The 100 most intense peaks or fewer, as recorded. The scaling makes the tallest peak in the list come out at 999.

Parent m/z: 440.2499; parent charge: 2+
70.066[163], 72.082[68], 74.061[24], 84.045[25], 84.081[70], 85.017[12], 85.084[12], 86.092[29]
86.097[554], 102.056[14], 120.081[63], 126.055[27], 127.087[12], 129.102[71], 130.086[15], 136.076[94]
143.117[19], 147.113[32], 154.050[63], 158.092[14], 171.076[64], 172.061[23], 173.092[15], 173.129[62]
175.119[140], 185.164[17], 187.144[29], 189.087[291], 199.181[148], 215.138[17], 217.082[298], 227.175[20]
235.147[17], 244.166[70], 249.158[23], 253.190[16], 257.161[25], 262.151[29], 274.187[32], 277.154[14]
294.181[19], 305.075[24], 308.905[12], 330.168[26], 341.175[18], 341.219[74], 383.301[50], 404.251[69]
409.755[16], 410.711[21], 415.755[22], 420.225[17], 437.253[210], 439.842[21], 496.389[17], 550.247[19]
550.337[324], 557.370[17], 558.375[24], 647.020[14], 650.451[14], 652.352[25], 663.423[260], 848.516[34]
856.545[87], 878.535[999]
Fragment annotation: [(175.119, "y1 +R"), (274.187, "y2 +V"), (437.253, "y3 +Y"), (550.337, "y4 +I"), (663.423, "y5 +I"), (217.082, "b2 +SE"), (330.168, "b3 +I"), (158.092, "y1-NH3"), (257.161, "y2-NH3"), (420.225, "y3-NH3"), (189.087, "a2"), (199.181, "int II-CO"), (227.175, "int II"), (249.158, "int IY-CO"), (277.154, "int IY"), (72.082, "Imm-V"), (84.045, "Imm-E-H2O"), (86.097, "Imm-L/I"), (102.056, "Imm-E"), (136.076, "Imm-Y")]
Leading candidate: SEIIYVR 0.99
Molecular formula: C40H66N10O12
Calculated monoisotopic mass: 878.4862 Da
Mass error: -1.0 ppm
Share of listed intensity explained: 50%
Bond coverage: 5 of 6
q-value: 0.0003
From protein: RRM domain-containing protein (SMACR_08294, A0A8S8ZQ09)
Protein positions: 332-338
Organism: Sordaria macrospora

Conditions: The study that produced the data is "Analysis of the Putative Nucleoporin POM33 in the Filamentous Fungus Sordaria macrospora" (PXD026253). Source organism: Sordaria macrospora. Conditions of this sample: material: mycelium; medium: biomalt maize medium (BMM), liquid; time: 3 days growth; extract: anti-TagRFP-T pulldown, in-gel tryptic digest. Digestion protease: trypsin. Instrument used: Q Exactive HF. Where isotope peaks gave a fragment's charge, it was converted to its singly charged m/z.